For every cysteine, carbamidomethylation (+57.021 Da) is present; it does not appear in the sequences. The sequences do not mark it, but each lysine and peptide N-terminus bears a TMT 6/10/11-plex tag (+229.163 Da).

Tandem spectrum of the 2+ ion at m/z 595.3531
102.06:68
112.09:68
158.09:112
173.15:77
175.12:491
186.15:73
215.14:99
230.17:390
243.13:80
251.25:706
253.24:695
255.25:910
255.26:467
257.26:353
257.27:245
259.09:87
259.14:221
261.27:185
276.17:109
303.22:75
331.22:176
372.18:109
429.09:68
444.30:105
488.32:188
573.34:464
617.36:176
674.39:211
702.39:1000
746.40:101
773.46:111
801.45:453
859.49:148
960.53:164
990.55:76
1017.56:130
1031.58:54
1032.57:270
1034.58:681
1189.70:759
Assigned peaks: y1 = 175.12, y2 = 276.17, y4 = 488.32, y5 = 617.36, y6 = 746.40, y7 = 859.49, b1 = 331.22, b2 = 444.30, b3 = 573.34, b4 = 702.39, b5 = 801.45, y1-NH3 = 158.09, y2-NH3 = 259.14, a1 = 303.22, a4 = 674.39, a5 = 773.46, precursor = 1189.70, int(LEE) = 372.18, E immonium = 102.06, R-NH3 immonium = 112.09, cleaved tag = 230.17
Proposed peptides:
1. TLEEVITR: 99%
Mods: only the fixed ones
Precursor mass error: -0.0 ppm
Matched intensity: 51%
Backbone bonds with an ion: 7 of 7
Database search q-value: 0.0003
From protein: aldehyde dehydrogenase (NAD(+)) (A0A3Q2D3U8)
Position in protein: 429-436
Organism: Cyprinodon variegatus
Residues the ladder does not order: none

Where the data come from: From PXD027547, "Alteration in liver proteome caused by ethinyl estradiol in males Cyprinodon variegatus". Sample species: Cyprinodon variegatus. The sample: run type: fraction series; material: liver; sex: male; TMT mix: 5 ethinyl estradiol 100 ng/L pools and 5 solvent control (DMSO) pools; time: 7 days exposure. The sample was digested using trypsin. The mass spectrometer used for acquisition was LTQ Orbitrap Elite.